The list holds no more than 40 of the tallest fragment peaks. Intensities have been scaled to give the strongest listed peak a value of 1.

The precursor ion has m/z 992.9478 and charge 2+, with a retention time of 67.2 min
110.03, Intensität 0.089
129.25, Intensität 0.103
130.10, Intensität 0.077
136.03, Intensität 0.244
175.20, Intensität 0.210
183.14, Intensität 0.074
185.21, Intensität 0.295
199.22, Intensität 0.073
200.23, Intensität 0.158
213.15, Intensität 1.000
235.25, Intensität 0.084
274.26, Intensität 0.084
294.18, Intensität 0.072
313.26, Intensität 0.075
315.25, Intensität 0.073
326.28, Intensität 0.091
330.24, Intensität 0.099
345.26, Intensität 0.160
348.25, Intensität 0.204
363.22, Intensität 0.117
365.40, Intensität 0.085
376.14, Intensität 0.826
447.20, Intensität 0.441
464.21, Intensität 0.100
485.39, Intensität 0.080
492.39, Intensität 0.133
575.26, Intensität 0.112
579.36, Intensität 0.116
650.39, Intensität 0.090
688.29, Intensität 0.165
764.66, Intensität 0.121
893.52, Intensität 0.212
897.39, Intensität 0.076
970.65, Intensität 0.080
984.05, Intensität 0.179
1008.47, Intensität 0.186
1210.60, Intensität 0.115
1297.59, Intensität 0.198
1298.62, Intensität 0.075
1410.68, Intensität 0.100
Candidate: [+26.0157]-DAYAQLSSDDENASFAVR [0.90]
PTMs: an acetaldehyde adduct on the N-terminus
Precursor mass error: +0.0 ppm
Intensity explained: 75%
Bond coverage: 14 of 17
Neutral mass: 1983.881 Da
Order taken from the database: D1-A2, S8-D9, E11-N12
Peak annotations: 175.20 y1 +R, 274.26 y2 +V, 345.26 y3 +A, 492.39 y4 +F, 579.36 y5 +S, 650.39 y6 +A, 893.52 y8 +EN, 1008.47 y9 +D, 1210.60 y11 +SD, 1297.59 y12 +S, 1410.68 y13 +L, 213.15 b2 +[+26.0157]-DA, 376.14 b3 +Y, 447.20 b4 +A, 575.26 b5 +Q, 688.29 b6 +L, 185.21 a2, 348.25 a3, 984.05 p-H2O 2+, 136.03 imm(Y), 1298.62 y12 iso1

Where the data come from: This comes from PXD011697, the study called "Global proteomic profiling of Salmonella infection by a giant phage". Sample details: organism: Salmonella enterica serovar Typhimurium; material: cells; medium: M9CA medium with glucose. The digest was prepared with trypsin. The data come from Orbitrap Fusion Lumos. The fragment scans are low resolution (about ±0.5 m/z).